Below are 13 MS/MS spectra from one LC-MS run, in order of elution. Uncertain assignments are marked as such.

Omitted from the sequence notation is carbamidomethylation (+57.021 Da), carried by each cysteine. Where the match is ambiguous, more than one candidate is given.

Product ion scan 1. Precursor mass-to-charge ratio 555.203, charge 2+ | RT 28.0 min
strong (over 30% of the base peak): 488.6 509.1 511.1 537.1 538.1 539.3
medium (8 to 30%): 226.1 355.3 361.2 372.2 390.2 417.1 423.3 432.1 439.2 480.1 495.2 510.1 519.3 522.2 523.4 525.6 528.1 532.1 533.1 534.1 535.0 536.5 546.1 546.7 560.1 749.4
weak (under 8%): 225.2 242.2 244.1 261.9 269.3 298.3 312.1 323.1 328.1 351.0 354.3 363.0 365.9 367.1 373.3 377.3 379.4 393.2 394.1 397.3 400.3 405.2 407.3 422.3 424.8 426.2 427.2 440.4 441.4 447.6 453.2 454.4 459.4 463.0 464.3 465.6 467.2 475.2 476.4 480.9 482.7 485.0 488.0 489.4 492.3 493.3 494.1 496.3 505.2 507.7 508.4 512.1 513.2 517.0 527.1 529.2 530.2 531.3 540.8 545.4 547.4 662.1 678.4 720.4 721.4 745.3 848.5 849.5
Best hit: CAEAQCQQD
Estimated probability: 0.40
Fragment matches: 532.1 is y4-H2O or a5; 546.1 is prec-H2O++; 432.1 is b4; 372.2 is y3-H2O; 361.2 is b3; 749.4 is y6; 390.2 is y3; 560.1 is b5; 720.4 is b6; 721.4 is b6 isotope

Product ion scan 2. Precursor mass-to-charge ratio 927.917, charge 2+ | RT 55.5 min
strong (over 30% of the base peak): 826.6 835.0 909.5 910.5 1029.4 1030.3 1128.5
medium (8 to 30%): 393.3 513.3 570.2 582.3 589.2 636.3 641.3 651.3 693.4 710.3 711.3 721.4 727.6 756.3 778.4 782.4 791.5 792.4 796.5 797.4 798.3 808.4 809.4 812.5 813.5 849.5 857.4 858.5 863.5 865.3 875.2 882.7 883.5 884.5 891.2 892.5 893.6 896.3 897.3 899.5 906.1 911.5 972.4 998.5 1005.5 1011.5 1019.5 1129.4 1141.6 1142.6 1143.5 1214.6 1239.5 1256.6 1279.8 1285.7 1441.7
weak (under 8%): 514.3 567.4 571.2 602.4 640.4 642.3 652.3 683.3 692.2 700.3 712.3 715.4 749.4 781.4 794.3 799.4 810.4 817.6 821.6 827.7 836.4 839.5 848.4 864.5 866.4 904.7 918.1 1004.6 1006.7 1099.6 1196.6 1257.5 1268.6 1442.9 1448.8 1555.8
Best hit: SVLNGQQVGDTDAGPEMH
Estimated probability: 0.99
Fragment matches: 1029.4 is y10; 835.0 is y16++; 1128.5 is y11; 826.6 is b8; 1030.3 is y10 isotope; 570.2 is y5; 884.5 is y17++; 857.4 is y8; 809.4 is b8-NH3; 641.3 is y6; 1239.5 is y12-NH3; 808.4 is b8-H2O; 883.5 is b9; 972.4 is y9; 778.4 is y15++; 1129.4 is y11 isotope; 710.3 is b7-NH3; 721.4 is y14++; 1441.7 is y14; 1256.6 is y12; 1214.6 is b12; 756.3 is y7; 1285.7 is b13; 1011.5 is y10-H2O; 582.3 is b6-NH3; 513.3 is y4; 998.5 is b10; 858.5 is y8 isotope; 1257.5 is y12 isotope; 1099.6 is b11; 839.5 is y8-H2O; 571.2 is y5 isotope; 642.3 is y6 isotope; 810.4 is b8-NH3 isotope; 1196.6 is b12-H2O; 827.7 is b8 isotope; 1268.6 is b13-NH3; 1555.8 is y15

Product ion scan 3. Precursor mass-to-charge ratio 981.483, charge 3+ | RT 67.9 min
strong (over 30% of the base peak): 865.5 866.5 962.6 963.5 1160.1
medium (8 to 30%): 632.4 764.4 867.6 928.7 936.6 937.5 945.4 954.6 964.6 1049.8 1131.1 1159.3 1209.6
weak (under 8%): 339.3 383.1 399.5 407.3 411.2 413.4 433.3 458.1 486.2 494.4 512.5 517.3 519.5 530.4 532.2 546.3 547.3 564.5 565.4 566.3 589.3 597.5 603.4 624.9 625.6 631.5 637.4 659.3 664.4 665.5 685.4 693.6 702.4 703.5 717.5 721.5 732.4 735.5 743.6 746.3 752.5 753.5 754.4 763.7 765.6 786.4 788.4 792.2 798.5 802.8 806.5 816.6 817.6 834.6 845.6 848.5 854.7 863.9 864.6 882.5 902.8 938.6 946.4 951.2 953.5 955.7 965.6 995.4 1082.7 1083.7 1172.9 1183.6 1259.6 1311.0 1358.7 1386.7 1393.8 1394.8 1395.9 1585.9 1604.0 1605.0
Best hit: ILAEVVGYGANSDAYHVTQPAPEGEGAAR
Estimated probability: 0.80
Fragment matches: 1049.8 is y21++; 954.6 is y10; 936.6 is y10-H2O; 937.5 is y10-H2O isotope; 1131.1 is y22++; 928.7 is y18++; 945.4 is a10; 1159.3 is y23++; 955.7 is y10 isotope; 845.6 is b8; 1183.6 is y12; 1358.7 is y27++; 786.4 is y8; 664.4 is b7-H2O

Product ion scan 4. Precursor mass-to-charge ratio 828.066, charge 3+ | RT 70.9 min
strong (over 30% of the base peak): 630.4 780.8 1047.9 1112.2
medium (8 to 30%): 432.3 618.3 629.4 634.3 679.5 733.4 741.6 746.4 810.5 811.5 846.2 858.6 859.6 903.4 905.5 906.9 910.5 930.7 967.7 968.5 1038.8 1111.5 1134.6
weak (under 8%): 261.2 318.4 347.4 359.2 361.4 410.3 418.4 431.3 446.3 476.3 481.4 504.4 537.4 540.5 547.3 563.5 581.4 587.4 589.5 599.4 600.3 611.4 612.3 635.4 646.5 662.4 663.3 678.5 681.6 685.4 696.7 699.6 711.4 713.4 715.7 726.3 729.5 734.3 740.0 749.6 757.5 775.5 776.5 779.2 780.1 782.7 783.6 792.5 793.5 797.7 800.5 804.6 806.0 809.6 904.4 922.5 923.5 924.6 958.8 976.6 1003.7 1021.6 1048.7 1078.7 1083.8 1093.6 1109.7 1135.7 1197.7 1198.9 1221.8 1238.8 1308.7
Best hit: FIGACENMPAGNAYKPGDILTSR
Estimated probability: 0.99
Fragment matches: 780.8 is y15++; 1047.9 is y19++; 1111.5 is y21++ or b21++; 903.4 is y17++; 858.6 is y8; 846.2 is y16++; 968.5 is y9-H2O; 741.6 is y21+++; 967.7 is y18++; 923.5 is b8; 589.5 is y5; 924.6 is b8 isotope; 792.5 is b7; 476.3 is y4; 261.2 is b2

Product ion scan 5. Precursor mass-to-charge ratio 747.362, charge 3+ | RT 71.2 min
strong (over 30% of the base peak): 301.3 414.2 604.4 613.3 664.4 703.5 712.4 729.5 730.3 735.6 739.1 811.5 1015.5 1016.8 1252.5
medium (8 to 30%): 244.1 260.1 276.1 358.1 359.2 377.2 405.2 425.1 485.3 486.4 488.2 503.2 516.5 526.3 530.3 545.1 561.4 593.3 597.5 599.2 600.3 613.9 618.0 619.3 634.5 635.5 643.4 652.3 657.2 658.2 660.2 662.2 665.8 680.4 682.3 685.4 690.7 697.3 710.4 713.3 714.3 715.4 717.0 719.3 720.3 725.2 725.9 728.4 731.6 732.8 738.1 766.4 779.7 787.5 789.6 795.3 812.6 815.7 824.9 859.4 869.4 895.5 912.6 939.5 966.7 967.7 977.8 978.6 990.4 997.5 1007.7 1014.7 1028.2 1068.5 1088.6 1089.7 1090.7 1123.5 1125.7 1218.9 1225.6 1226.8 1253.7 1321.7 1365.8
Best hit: LLMQTQDGQPDTTFAPEGYK
Estimated probability: 0.90
Fragment matches: 613.3 is y11++; 1015.5 is b9; 664.4 is y6; 811.5 is y7; 715.4 is b6 or b13++; 812.6 is y7 isotope; 1225.6 is y11; 593.3 is y5; 997.5 is b9-H2O; 912.6 is y8; 486.4 is b4; 1226.8 is y11 isotope; 1007.7 is y18++; 895.5 is y8-NH3

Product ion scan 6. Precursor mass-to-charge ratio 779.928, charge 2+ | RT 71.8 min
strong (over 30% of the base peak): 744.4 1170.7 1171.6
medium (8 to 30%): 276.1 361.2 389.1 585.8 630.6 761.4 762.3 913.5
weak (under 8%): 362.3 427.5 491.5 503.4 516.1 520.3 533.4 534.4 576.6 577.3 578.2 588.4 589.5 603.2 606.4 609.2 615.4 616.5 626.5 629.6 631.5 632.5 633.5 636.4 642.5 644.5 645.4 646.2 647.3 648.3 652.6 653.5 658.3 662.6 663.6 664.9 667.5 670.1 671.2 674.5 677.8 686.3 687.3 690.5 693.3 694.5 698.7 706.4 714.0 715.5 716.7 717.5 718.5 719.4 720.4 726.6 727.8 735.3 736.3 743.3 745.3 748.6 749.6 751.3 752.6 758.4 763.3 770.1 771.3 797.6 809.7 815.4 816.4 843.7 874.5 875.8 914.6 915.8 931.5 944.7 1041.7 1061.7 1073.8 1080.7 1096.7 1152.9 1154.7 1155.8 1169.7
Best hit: FAGLPETVPATTLNK
Estimated probability: 0.99
Fragment matches: 1170.7 is y11; 744.4 is y7; 1171.6 is y11 isotope; 361.2 is a4; 585.8 is y11++; 389.1 is b4; 276.1 is b3; 745.3 is y7 isotope; 815.4 is b8; 816.4 is b8 isotope; 615.4 is b6; 647.3 is y6

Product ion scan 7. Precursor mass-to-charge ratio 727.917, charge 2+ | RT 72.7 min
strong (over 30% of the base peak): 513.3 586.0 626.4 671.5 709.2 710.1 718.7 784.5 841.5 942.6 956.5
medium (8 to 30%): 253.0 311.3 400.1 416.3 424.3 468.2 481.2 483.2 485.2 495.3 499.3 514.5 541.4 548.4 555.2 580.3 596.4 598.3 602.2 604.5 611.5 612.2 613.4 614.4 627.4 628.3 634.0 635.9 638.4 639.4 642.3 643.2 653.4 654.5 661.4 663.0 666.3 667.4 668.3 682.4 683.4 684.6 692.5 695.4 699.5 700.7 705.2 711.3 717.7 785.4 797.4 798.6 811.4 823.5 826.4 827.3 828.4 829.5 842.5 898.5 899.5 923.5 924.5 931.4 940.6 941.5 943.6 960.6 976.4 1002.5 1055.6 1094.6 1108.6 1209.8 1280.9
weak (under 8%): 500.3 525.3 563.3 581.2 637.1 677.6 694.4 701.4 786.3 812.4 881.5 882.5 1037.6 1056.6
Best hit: LGASALTGGTPLGLAR
Estimated probability: 0.99
Fragment matches: 841.5 is y9; 942.6 is y10; 626.4 is y6; 513.3 is b6; 718.7 is prec-H2O++; 784.5 is y8; 671.5 is b8 or y15++; 1055.6 is y11; 596.4 is b7-H2O; 811.4 is b10-H2O; 653.4 is b8-H2O; 943.6 is y10 isotope; 614.4 is b7; 627.4 is y6 isotope; 829.5 is b10; 495.3 is b6-H2O; 842.5 is y9 isotope; 400.1 is b5; 416.3 is y4; 654.5 is b8-H2O isotope; 785.4 is y8 isotope; 1209.8 is b14; 485.2 is a6; 311.3 is b4-H2O; 1056.6 is y11 isotope; 1037.6 is y11-H2O; 812.4 is b10-H2O isotope

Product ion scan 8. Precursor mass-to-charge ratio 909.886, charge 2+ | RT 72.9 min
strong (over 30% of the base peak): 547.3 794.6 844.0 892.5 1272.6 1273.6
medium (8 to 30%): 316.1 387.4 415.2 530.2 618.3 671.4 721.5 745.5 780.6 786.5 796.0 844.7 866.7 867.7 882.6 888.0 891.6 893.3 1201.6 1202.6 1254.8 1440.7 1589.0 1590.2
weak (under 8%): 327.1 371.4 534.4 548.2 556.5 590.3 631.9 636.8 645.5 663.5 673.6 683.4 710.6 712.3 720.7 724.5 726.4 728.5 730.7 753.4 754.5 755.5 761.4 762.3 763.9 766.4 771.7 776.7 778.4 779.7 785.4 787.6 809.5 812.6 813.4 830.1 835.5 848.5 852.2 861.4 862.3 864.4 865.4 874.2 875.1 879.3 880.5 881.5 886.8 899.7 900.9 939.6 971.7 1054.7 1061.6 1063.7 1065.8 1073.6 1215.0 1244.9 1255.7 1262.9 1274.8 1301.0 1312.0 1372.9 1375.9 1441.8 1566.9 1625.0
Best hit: DHGFCHANDFAPAFVN
Estimated probability: 0.99
Fragment matches: 1272.6 is b11; 844.0 is b15++; 794.6 is b14++; 1273.6 is b11 isotope; 547.3 is y5; 1201.6 is b10; 1440.7 is b13; 618.3 is y6; 530.2 is y5-NH3; 754.5 is b6; 548.2 is y5 isotope; 939.6 is b8; 1441.8 is b13 isotope; 880.5 is y8; 726.4 is a6; 1566.9 is y14

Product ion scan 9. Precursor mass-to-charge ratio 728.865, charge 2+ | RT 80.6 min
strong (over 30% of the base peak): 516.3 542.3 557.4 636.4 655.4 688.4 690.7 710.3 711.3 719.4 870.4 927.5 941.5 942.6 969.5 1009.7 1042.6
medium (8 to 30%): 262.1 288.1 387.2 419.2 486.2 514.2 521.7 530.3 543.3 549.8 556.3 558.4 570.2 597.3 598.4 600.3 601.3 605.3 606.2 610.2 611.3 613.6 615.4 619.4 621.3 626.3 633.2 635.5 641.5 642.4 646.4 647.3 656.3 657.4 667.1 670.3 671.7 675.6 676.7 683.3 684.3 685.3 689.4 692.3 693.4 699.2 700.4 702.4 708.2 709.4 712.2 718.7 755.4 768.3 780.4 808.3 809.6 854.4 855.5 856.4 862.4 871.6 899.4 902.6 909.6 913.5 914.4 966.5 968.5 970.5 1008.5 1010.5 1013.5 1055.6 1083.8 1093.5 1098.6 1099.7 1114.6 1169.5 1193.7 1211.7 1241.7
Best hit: SQWKPQWPTGLE
Estimated probability: 0.99
Fragment matches: 941.5 is b7; 516.3 is y5; 719.4 is prec-H2O++; 927.5 is y8; 942.6 is b7 isotope; 655.4 is b11++; 702.4 is y6; 1055.6 is y9; 755.4 is b6; 1241.7 is y10; 530.3 is b4; 419.2 is y4; 610.2 is b5-NH3

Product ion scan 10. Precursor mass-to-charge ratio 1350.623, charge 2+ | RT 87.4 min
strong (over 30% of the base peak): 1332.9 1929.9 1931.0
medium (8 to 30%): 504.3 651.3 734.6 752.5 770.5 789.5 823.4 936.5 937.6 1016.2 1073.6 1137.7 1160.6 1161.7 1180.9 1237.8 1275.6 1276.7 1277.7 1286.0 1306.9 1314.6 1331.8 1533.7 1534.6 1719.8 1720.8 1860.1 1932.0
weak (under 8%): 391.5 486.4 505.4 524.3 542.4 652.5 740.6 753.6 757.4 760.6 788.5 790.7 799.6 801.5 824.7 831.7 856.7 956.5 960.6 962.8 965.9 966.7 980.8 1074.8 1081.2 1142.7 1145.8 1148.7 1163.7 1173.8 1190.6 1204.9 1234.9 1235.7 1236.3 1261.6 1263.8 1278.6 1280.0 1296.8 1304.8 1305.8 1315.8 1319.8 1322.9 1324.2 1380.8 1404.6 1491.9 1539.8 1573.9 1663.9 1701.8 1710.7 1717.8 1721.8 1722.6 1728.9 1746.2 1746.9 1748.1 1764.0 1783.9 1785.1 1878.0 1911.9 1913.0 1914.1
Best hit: EPISLETPIGEEEDSHLGDFIEDK at M+1
Estimated probability: 0.99
Fragment matches: 1931.0 is y17 isotope; 1929.9 is y17; 1160.6 is y10; 1719.8 is y15; 1180.9 is y21++; 823.4 is y7; 752.5 is b7-H2O; 936.5 is y8; 1720.8 is y15 isotope; 1161.7 is y10 isotope; 1533.7 is y13; 651.3 is y5 or b6-H2O; 770.5 is b7; 504.3 is y4; 1275.6 is y11; 1534.6 is y13 isotope; 1073.6 is y9; 1016.2 is y18++ or b19-H2O++; 937.6 is y8 isotope; 1286.0 is y23++; 1277.7 is b12-H2O; 1276.7 is y11 isotope; 1911.9 is y17-H2O; 1764.0 is b16; 1404.6 is y12; 753.6 is b7-H2O isotope; 1539.8 is b14; 1701.8 is y15-H2O; 1278.6 is b12-H2O isotope; 1148.7 is b11-H2O; 486.4 is y4-H2O; 505.4 is y4 isotope

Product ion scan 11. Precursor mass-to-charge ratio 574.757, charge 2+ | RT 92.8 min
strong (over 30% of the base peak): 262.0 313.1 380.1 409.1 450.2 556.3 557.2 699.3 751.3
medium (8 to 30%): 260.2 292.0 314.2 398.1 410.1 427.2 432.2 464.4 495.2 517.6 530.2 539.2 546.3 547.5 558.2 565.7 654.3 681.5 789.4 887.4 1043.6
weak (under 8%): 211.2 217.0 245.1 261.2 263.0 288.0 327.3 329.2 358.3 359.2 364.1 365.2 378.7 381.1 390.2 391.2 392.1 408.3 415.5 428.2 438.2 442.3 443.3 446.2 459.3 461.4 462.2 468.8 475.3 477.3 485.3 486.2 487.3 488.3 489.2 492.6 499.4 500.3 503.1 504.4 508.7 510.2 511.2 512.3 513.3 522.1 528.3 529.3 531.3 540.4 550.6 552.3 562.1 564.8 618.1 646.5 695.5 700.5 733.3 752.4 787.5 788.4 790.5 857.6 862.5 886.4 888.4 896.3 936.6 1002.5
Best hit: FSYPGFGTWS
Estimated probability: 0.99
Fragment matches: 751.3 is y7; 699.3 is b6; 380.1 is b3-H2O; 450.2 is y4; 565.7 is prec-H2O++; 432.2 is y4-H2O; 654.3 is y6; 398.1 is b3; 495.2 is b4; 292.0 is y2; 381.1 is b3-H2O isotope; 733.3 is y7-H2O; 752.4 is y7 isotope; 552.3 is b5; 217.0 is b2-H2O; 896.3 is y8-H2O

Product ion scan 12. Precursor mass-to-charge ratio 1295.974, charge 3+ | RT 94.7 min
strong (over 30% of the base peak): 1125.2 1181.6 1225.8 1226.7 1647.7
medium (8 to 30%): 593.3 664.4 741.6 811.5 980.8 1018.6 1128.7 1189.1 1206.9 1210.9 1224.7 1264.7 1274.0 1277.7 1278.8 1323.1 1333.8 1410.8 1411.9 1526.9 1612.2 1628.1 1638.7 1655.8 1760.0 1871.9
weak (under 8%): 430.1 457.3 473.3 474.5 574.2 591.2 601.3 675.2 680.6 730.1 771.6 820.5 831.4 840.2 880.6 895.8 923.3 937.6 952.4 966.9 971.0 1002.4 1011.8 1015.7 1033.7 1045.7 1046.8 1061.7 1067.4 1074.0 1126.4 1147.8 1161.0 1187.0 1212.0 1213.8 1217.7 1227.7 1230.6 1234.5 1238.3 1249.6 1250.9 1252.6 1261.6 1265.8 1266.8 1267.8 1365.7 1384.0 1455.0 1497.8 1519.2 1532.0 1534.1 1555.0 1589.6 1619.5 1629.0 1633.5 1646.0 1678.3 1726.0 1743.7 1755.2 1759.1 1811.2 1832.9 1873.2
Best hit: VLHVGSGSLGAQNIQALLLMQTQDGQ(deam)PDTTFAPEGYK
Estimated probability: 0.20
Also possible: VLHVGSGSLGAQNIQ(deam)ALLLMQTQDGQPDTTFAPEGYK (0.20); VLHVGSGSLGAQNIQALLLMQTQDGQPDTTFAPEGYK at M+1 (0.15); VLHVGSGSLGAQNIQALLLMQ(deam)TQDGQPDTTFAPEGYK (0.10)
Fragment matches, assuming the first: 1225.8 is y11; 1226.7 is y11 isotope; 1647.7 is b32++ or y31++; 593.3 is y5 or b6; 1871.9 is b19; 1333.8 is b14 or y24++; 664.4 is y6; 1612.2 is b31++; 811.5 is y7; 1411.9 is y13; 1526.9 is y14; 1128.7 is y10; 1628.1 is b17-H2O; 1455.0 is y26++; 1759.1 is b18; 1646.0 is b17; 1238.3 is b24++

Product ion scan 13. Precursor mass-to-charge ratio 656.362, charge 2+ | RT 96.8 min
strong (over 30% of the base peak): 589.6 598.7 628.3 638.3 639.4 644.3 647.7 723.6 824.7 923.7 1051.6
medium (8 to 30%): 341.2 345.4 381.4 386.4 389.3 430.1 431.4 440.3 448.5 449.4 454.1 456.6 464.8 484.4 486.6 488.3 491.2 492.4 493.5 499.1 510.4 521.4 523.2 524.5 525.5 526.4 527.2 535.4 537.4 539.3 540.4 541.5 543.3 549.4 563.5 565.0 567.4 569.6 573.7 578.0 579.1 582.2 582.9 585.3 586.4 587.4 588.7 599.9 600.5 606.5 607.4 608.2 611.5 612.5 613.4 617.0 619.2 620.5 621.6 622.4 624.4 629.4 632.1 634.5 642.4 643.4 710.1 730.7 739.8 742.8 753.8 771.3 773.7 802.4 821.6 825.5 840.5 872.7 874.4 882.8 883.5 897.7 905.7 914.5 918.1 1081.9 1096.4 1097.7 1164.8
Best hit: VGPADVLATVGALE
Estimated probability: 0.99
Fragment matches: 723.6 is b8; 1051.6 is b12; 647.7 is prec-H2O++; 824.7 is b9; 589.6 is y6; 923.7 is b10; 634.5 is b7-H2O; 773.7 is y8; 539.3 is b6; 1164.8 is b13; 905.7 is b10-H2O; 389.3 is y4; 488.3 is y5; 825.5 is b9 isotope; 872.7 is y9; 440.3 is b5; 521.4 is b6-H2O

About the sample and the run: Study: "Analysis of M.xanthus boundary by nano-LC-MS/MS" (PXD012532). The sample comes from Myxococcus xanthus DK 1622. Proteomics of Myxococcus xanthus colony boundaries formed between wild-type DK1622 and the incompatible immunity mutant ΔMXAN_0049 on agar plates. Cells from the boundary zone are compared with cells from non-boundary interaction zones (DK1622 against DK1622 and ΔMXAN_0049 against ΔMXAN_0049), with three biological replicates each. Experimental condition: strain: DK1622; material: colony cells from interaction zone; medium: CTT agar (1.5%); pairing: wild type with wild type (non-boundary); genotype: wild type. The protease here was trypsin. Data were collected with CID fragmentation on LTQ Orbitrap Velos. The fragment scans are low resolution (about ±0.5 m/z).